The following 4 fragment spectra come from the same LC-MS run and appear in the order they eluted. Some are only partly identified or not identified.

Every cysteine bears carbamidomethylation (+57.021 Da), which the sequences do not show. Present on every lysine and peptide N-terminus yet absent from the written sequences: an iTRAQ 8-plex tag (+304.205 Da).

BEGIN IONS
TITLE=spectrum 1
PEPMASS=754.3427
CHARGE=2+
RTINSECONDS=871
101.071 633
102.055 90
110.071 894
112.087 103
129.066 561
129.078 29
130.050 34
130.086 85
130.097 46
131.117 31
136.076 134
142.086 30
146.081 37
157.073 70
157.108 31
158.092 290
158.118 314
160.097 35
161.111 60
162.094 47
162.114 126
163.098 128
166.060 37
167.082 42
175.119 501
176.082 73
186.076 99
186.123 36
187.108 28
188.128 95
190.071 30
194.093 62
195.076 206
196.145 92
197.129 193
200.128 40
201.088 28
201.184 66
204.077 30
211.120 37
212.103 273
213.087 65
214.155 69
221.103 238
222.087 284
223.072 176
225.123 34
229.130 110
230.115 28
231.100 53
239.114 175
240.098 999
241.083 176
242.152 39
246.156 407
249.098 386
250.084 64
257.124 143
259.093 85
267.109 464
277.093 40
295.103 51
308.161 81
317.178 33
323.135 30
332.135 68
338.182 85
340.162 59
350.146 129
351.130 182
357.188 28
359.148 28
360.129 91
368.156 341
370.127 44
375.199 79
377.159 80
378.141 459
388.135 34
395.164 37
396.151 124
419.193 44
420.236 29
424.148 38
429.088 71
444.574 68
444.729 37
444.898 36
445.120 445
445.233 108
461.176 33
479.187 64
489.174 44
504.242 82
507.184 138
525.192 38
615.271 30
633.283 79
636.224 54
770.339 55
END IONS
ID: none found

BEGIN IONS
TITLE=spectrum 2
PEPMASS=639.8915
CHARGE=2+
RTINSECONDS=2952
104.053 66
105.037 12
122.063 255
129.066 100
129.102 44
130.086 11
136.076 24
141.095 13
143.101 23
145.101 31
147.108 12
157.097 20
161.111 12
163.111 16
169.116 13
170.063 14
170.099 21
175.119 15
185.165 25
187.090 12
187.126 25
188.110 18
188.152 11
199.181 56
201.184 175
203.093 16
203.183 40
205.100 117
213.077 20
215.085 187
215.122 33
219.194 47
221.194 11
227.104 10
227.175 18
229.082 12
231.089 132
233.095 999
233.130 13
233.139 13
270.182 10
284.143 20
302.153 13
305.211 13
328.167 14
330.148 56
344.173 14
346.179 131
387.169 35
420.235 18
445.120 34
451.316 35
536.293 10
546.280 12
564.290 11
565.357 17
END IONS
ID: none found

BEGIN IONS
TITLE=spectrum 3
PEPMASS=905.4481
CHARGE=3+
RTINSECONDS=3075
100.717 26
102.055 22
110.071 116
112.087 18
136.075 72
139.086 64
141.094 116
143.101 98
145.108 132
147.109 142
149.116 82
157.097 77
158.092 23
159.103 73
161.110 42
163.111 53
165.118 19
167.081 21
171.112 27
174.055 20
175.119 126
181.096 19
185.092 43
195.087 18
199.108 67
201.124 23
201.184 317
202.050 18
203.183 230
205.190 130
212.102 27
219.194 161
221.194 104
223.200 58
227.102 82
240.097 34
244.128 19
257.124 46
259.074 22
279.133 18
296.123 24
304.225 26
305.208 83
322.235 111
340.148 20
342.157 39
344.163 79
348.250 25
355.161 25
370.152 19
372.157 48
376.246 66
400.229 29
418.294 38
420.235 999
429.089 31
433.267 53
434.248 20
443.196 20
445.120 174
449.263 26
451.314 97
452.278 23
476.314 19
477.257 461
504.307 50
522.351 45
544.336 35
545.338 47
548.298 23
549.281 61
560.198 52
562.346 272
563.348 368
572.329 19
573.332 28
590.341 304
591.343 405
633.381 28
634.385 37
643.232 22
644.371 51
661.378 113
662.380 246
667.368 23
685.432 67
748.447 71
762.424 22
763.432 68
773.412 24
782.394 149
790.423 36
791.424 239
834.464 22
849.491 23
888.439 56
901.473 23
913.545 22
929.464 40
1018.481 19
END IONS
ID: not identified

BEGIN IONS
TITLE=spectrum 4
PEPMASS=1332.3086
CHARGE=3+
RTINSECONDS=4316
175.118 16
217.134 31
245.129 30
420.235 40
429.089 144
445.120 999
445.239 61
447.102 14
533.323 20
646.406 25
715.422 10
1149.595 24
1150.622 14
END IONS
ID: unassigned

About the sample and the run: Organism(s): Rattus rattus. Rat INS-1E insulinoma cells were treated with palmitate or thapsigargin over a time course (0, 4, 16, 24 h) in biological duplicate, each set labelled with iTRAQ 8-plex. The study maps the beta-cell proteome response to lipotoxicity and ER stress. Recorded for this sample: material: INS-1E insulinoma cells; strain: INS-1E. enzyme=trypsin. For these measurements the instrument was LTQ Orbitrap Velos and fragmentation was done by HCD.